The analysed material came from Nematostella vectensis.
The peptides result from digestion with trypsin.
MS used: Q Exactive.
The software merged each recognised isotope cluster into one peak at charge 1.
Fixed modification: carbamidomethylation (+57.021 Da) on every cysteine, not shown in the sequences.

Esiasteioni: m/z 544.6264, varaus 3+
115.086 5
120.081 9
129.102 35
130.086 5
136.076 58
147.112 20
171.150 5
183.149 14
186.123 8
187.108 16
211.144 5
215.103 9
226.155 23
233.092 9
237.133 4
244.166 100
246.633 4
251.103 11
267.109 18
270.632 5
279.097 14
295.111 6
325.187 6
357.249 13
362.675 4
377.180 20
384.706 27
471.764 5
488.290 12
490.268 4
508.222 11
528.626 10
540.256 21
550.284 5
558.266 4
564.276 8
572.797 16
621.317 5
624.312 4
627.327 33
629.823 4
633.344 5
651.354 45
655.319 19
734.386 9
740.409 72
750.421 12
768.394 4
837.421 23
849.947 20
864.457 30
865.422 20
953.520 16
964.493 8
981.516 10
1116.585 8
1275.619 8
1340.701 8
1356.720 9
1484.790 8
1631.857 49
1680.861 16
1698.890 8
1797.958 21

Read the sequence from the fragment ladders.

Neutral precursor mass: 1630.857 Da, from m/z 544.6264 at charge 3+.

The y series is read from the C-terminus and starts from water plus a proton (19.018):
y1 147.112: +128.094 = K
y2 244.166: +97.054 = P
y3 357.249: +113.083 = L/I
y4 488.290: +131.041 = M
y5 651.354: +163.064 = Y
y6 750.421: +99.067 = V
y7 864.457: +114.036 = N
Interval from the last y ion to the full peptide (MH+): 767.41 = an unresolved gap

From the N-terminus, the b series, with one proton (1.007) as its origin:
b2 267.109: +266.102 = possibly E + H (order not shown)
b4 558.266: +291.157 = possibly K + Y (order not shown)
b5 655.319: +97.053 = P
b? 981.516: +326.197 = an unresolved gap
b? 1275.619: +294.103 = possibly F + M(+15.99), or M + Y (order not shown)
Remaining mass between the last b ion and MH+ - H2O: 338.24 = an unresolved gap

b 655.319 plus y 864.457 differs from the neutral mass plus two protons by 113.10 = L/I

So far the sequence reads {266.102}{291.157}PLNVYMLPK, with masses in place of the unread parts. L = Leu or Ile.

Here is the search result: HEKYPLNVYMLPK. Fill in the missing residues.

HE accounts for the 266.102 gap (calc. 266.102).
KY accounts for the 291.157 gap (calc. 291.158).
Whole peptide: calculated 1630.854 Da, measured 1630.857.

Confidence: confident
Ion assignments:
- y(1)-H2O, 129.102
- y(1)-NH3, 130.086
- Imm-Y, 136.076
- y(1), 147.112
- internal-PL-CO, 183.149
- internal-PL, 211.144
- y(2)-H2O, 226.155
- y(2), 244.166
- b(2), 267.109
- b(4)-H2O++, 270.632
- internal-YM, 295.111
- internal-PLN, 325.187
- y(3), 357.249
- internal-NVY, 377.180
- b(6)++, 384.706
- y(4), 488.290
- internal-LNVY, 490.268
- internal-NVYM, 508.222
- b(4)-H2O, 540.256
- b(4), 558.266
- b(9)-NH3++, 564.276
- b(9)++, 572.797
- a(5), 627.327
- y(5), 651.354
- b(5), 655.319
- y(6), 750.421
- y(7), 864.457
- b(7)-NH3, 865.422
- a(8), 953.520
- b(8)-NH3, 964.493
- b(8), 981.516
- b(10), 1275.619
- parent, 1631.857